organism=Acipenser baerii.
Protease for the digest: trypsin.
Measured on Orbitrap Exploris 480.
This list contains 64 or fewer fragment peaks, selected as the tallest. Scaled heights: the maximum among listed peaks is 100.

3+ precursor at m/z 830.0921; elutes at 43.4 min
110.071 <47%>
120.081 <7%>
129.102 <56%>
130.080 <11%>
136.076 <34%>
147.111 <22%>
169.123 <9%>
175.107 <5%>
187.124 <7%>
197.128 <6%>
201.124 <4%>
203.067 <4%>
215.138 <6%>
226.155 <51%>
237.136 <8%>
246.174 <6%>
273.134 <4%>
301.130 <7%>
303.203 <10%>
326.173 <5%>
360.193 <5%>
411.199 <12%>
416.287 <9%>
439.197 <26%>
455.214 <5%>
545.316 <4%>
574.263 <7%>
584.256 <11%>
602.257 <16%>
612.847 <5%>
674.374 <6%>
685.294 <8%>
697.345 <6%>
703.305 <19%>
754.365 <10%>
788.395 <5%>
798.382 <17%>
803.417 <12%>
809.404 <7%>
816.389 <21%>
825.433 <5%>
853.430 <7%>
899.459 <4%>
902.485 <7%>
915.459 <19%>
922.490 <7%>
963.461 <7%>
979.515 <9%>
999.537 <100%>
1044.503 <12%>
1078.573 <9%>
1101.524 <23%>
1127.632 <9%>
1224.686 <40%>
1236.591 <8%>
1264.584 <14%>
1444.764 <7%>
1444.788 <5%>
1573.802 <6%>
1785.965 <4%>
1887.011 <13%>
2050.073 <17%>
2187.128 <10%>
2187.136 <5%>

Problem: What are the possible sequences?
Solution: SDVHYTLVEGYPKPVEEELGVK - 99%

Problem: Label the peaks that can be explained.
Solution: 147.111 [y1], 303.203 [y3], 416.287 [y4], 674.374 [y6], 803.417 [y7], 902.485 [y8], 999.537 [y9], 1127.632 [y10], 1224.686 [y11], 612.847 [y11(2+)], 1444.764 [y13], 1573.802 [y14], 1785.965 [y16], 1887.011 [y17], 2050.073 [y18], 2187.136 [y19], 203.067 [b2], 439.197 [b4], 602.257 [b5], 703.305 [b6], 816.389 [b7], 915.459 [b8], 1044.503 [b9], 1101.524 [b10], 1264.584 [b11], 129.102 [y1-H2O], 685.294 [b6-H2O], 798.382 [b7-H2O], 963.461 [b17-H2O(2+)], 411.199 [a4], 574.263 [a5], 788.395 [a7], 1236.591 [a11], 197.128 [int(PV)], 215.138 [int(TL)], 226.155 [int(PK)], 237.136 [int(VH)], 273.134 [int(HY-CO)], 301.130 [int(HY)], 326.173 [int(PVE)], 455.214 [int(PVEE)], 584.256 [int(PVEEE)], 697.345 [int(PVEEEL)], 110.071 [H immonium], 136.076 [Y immonium]